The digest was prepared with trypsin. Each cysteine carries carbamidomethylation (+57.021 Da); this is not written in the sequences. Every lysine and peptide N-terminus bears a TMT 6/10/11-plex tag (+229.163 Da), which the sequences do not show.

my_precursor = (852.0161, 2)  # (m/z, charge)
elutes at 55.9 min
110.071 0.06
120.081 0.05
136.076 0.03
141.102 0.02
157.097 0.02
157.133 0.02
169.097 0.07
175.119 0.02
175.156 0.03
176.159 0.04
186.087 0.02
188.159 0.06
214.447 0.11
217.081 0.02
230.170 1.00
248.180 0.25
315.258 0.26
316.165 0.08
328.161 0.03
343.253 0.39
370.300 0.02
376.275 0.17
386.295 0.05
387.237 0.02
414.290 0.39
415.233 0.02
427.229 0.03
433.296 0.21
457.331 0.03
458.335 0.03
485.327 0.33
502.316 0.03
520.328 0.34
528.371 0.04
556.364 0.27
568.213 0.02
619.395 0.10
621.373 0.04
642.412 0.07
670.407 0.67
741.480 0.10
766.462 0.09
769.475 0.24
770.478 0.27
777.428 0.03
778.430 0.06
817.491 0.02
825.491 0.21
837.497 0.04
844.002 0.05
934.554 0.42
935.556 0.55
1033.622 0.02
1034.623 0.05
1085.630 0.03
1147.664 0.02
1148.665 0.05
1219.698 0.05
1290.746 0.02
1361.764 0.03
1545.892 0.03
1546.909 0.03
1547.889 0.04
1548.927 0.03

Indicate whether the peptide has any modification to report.
No, there is none to report.

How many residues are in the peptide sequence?
Number of residues: 13.

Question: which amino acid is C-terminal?
Lysine [K].

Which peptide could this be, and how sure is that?
IAAANVPAFVSGK (secure, 99%)

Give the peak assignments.
120.081 is immonium F; 141.102 is int. PA-CO; 169.097 is int. PA; 186.087 is int. AN; 230.170 is tag ion; 315.258 is a1; 316.165 is int. PAF; 328.161 is int. AAAN; 343.253 is b1; 376.275 is y1; 386.295 is a2; 414.290 is b2; 415.233 is int. VPAF; 433.296 is y2; 457.331 is a3; 485.327 is b3; 502.316 is y3-H2O; 520.328 is y3; 528.371 is a4; 556.364 is b4; 619.395 is y4; 642.412 is a5; 670.407 is b5; 741.480 is a6; 766.462 is y5; 769.475 is b6; 837.497 is y6; 934.554 is y7; 1033.622 is y8; 1147.664 is y9

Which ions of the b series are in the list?
b1, b2, b3, b4, b5 and b6.

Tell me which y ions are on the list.
y1, y2, y3, y4, y5, y6, y7, y8 and y9.